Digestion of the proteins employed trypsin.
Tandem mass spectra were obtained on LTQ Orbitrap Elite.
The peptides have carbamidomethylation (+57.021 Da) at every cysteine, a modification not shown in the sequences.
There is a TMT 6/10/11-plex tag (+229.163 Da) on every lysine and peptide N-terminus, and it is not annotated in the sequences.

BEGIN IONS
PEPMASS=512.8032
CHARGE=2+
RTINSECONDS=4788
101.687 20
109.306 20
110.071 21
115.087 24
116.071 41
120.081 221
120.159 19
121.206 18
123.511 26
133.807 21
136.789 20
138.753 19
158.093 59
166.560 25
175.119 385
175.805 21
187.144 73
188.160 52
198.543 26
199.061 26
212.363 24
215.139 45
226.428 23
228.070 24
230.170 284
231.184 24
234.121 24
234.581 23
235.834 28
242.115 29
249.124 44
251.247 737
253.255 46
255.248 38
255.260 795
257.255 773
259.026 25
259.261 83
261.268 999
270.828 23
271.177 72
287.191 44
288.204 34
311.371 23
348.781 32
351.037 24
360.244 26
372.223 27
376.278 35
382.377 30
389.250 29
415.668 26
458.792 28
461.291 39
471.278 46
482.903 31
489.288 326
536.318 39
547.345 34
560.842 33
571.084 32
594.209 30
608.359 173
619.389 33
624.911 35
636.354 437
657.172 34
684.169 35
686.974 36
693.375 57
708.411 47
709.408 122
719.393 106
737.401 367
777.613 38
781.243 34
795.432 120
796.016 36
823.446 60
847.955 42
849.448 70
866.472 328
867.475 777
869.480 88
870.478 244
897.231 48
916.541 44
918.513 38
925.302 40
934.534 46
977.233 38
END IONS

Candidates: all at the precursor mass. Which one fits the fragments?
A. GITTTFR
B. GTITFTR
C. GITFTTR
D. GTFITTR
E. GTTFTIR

E, that is, GTTFTIR. Count of matched b and y ions: 2 for A, 2 for B, 2 for C, 2 for D and 8 for E.

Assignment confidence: good, 95%
Matched peaks:
imm(F)	120.08
y1-NH3	158.09
y1	175.12
intact tag	230.17
y2-NH3	271.18
b1	287.19
y2	288.20
a2	360.24
y3-NH3	372.22
y3	389.25
a3	461.29
b3-H2O	471.28
b3	489.29
y4	536.32
a4	608.36
b4	636.35
a5	709.41
b5-H2O	719.39
b5	737.40